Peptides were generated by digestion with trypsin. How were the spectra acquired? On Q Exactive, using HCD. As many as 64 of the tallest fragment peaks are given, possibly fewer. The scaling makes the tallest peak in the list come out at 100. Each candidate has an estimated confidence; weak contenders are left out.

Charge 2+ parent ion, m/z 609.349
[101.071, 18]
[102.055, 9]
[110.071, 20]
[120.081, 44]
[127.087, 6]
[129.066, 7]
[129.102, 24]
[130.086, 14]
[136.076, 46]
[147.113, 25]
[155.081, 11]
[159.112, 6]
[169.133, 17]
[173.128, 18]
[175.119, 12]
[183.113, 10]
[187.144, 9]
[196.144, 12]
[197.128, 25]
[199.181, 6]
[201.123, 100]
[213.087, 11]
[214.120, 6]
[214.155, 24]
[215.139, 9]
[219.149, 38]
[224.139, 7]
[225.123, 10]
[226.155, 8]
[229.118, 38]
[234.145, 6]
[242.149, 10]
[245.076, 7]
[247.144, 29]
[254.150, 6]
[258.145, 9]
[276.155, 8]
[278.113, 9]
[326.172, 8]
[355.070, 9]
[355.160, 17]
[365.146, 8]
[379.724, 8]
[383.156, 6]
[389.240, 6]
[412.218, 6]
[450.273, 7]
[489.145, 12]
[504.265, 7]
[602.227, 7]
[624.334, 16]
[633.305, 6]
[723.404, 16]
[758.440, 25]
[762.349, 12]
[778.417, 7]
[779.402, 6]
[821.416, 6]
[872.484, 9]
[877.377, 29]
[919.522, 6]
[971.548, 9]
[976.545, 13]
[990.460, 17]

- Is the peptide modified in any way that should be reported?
  None to report.

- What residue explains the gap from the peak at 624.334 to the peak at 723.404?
  For a gap of 99.070, the match is valine (V), with residue mass 99.068.

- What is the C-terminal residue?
  Lysine, written K.

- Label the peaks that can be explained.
  147.113  y1 +K
624.334  y5
723.404  y6 +V
919.522  y8 +PV
976.545  y9 +G
242.149  b2 +QL
129.102  y1-H2O
130.086  y1-NH3
224.139  b2-H2O
225.123  b2-NH3
101.071  a1
214.155  a2
254.150  internal-GPV
365.146  internal-SNY
136.076  Y immonium

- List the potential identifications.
  QLGPVVSNYIK
Estimated confidence: almost certain
Competing matches: -